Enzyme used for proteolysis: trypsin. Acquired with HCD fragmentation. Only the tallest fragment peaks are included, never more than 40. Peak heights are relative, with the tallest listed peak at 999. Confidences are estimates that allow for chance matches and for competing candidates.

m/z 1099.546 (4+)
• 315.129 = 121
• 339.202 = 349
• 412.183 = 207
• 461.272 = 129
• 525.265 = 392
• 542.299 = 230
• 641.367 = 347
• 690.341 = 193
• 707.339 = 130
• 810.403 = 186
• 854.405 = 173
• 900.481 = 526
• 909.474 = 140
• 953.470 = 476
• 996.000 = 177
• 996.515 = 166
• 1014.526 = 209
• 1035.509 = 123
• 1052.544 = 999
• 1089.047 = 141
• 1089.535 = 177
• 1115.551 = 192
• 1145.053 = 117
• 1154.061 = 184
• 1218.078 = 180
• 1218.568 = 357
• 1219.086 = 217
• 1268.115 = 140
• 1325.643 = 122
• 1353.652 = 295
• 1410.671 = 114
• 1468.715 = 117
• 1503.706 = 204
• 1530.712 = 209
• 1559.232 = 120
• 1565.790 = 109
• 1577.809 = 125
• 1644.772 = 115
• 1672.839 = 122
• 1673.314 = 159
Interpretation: GPQEPPTFVVPLQADLGDVEEGEPIHLEC(cam)QVNPINDNSLK - 0.90
Modified residues: carbamidomethylation on C29
Intensity explained: 68%
Bond coverage: 14 of 39
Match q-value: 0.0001
Peaks accounted for: {"int QAD": 315.129, "int PLQ": 339.202, "b(4)": 412.183, "y(4)": 461.272, "int PLQAD": 525.265, "int PPTFV": 542.299, "int PPTFVV": 641.367, "y(6)": 690.341, "b(7)": 707.339, "b(8)": 854.405, "y(8)": 900.481, "b(9)": 953.470, "y(17)(2+)": 996.000, "y(9)-H2O": 996.515, "y(9)": 1014.526, "b(10)-NH3": 1035.509, "b(10)": 1052.544, "y(19)(2+)": 1089.047, "y(20)-NH3(2+)": 1145.053, "y(21)(2+)": 1218.078, "y(24)(2+)": 1353.652, "y(13)": 1530.712, "b(16)-NH3": 1672.839}